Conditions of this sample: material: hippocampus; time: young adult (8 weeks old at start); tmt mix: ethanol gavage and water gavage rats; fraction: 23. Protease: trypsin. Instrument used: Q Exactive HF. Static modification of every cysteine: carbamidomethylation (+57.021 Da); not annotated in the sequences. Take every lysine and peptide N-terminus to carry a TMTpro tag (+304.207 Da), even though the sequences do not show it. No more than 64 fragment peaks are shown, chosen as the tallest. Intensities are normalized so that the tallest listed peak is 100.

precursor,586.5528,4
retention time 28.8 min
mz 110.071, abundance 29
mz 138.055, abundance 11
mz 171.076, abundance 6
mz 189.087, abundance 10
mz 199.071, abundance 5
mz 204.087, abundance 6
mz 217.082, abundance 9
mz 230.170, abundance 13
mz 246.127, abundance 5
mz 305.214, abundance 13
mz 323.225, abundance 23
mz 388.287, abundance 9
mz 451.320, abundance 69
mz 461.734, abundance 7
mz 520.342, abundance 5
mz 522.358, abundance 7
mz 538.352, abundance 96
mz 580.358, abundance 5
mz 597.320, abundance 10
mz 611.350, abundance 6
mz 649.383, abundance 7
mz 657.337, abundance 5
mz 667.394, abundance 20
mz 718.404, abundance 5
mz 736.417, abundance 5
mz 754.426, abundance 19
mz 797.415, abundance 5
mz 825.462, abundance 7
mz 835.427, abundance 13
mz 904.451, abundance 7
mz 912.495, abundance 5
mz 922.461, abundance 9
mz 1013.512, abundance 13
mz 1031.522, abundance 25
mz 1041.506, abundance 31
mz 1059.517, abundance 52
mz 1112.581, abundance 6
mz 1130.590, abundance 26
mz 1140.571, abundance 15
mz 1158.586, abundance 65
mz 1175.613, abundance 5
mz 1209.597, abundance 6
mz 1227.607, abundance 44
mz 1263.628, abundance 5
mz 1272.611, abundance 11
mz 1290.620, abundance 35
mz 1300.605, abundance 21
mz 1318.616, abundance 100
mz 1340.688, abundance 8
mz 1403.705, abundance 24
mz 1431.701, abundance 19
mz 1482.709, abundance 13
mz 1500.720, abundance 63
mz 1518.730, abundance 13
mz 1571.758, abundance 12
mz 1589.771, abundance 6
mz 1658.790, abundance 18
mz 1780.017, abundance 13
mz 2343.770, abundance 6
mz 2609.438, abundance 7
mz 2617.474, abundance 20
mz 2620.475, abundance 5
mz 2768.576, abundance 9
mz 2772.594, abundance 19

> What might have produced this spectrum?
EYTHSHVCISASESK
Conf.: high
Runners-up: none found

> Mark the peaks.
ion	m/z
y1	451.320
y2	538.352
y3	667.394
y4	754.426
y5	825.462
y6	912.495
b2	597.320
b4	835.427
b5	922.461
b5++	461.734
b6	1059.517
b7	1158.586
b8	1318.616
b9	1431.701
b10	1518.730
b11	1589.771
y2-H2O	520.342
y3-H2O	649.383
y4-H2O	736.417
b5-H2O	904.451
b6-H2O	1041.506
b7-H2O	1140.571
b8-H2O	1300.605
b10-H2O	1500.720
b11-H2O	1571.758
b12-H2O	1658.790
a6	1031.522
a7	1130.590
a8	1290.620
a9	1403.705
internal-SE-CO	189.087
internal-SE-H2O	199.071
internal-SE	217.082
imm(H)	110.071
intact tag	305.214